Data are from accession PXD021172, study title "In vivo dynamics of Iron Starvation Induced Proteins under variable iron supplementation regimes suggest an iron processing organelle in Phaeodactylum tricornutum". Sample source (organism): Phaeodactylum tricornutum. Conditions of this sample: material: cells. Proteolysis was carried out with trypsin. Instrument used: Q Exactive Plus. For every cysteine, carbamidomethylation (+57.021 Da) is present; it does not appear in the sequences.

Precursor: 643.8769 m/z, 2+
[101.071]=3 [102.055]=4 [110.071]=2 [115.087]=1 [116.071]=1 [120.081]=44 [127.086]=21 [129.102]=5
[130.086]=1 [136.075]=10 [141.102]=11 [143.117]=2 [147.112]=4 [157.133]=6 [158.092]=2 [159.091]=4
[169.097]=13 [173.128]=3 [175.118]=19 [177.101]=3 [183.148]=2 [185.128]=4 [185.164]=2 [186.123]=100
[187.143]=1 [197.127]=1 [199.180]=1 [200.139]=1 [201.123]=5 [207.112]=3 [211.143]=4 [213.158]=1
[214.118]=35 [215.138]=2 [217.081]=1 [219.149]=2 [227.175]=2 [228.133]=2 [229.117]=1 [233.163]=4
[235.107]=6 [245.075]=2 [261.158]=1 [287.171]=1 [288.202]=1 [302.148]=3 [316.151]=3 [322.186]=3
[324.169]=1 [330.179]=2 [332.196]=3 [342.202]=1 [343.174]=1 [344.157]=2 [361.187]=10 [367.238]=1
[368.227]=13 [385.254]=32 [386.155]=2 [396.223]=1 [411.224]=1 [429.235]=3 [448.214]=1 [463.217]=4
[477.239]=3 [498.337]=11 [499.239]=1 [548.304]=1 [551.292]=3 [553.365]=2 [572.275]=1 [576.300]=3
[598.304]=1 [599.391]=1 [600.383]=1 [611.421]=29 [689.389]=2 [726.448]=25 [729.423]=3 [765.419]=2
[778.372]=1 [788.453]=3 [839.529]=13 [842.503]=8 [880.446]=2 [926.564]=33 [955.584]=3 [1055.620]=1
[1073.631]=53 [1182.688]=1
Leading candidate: NVFSLDLIPIR
P(correct): 99%
Molecular formula: C60H99N15O16; Monoisotopic mass: 1285.7394 Da; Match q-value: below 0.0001; Species: Phaeodactylum tricornutum; Order not shown by the fragments: N1-V2
Ions assigned:
a2 186.123
y9 1073.631
imm F 120.081
b2 214.118
y8 926.564
y3 385.254
y5 611.421
y6 726.448
y1 175.118
y3-NH3 368.227
y7 839.529
y4 498.337
b3 361.187
int. FS 235.107
int. SL 201.123
int. FSLD 463.217
int. IP 211.143
int. SLDL 429.235
int. SL-CO 173.128
int. SLD 316.151
int. FS-CO 207.112
y1-NH3 158.092
int. IP-CO 183.148
int. LI 227.175
b3-NH3 344.157
int. LI-CO 199.180
b3-H2O 343.174
int. LDL 342.202
y2 288.202
y9-H2O 1055.620
int. LD 229.117
b4 448.214